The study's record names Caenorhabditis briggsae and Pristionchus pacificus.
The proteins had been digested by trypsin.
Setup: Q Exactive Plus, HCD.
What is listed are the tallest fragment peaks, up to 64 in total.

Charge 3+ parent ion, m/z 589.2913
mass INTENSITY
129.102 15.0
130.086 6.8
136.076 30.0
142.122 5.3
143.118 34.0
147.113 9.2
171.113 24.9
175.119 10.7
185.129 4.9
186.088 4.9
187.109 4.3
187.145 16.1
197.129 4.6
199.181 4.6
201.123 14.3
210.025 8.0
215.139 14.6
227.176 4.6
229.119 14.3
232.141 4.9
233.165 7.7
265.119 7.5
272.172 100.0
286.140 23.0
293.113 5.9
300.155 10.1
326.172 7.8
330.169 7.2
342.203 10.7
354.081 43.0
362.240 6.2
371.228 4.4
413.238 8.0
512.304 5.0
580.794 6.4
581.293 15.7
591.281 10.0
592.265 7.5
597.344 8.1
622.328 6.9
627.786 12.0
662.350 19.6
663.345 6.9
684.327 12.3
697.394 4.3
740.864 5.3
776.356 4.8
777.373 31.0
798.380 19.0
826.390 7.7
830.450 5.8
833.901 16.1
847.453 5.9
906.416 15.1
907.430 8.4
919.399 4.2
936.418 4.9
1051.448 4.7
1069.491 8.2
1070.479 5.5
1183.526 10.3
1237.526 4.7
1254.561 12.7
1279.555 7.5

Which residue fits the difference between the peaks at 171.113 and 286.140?
Gap: 115.027 | Match: aspartate (D) | Residue mass: 115.027

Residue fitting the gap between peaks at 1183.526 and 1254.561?
Difference 71.035, in line with alanine (A) (residue mass 71.037).

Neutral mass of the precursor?
By the relation M = (m/z − 1.00728) × 3, M is 1764.852 Da.

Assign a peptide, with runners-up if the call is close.
VADLLANYEN[Deamidated]GAGDSKK
How sure: high, 99%

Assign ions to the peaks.
147.11: y1, 362.24: y3, 662.35: y7, 777.37: y8, 906.42: y9, 1069.49: y10, 1183.53: y11, 592.27: y11++, 1254.56: y12, 627.79: y12++, 684.33: y13++, 740.86: y14++, 798.38: y15++, 833.90: y16++, 171.11: b2, 286.14: b3, 512.30: b5, 697.39: b7, 129.10: y1-H2O, 130.09: y1-NH3, 1237.53: y12-NH3, 143.12: a2, 185.13: internal LA, 186.09: internal AN, 199.18: internal LL-CO, 201.12: internal DL-CO, 227.18: internal LL, 229.12: internal DL, 265.12: internal YE-CO, 293.11: internal YE, 300.16: internal ADL, 342.20: internal DLL, 413.24: internal ADLL, 136.08: immonium Y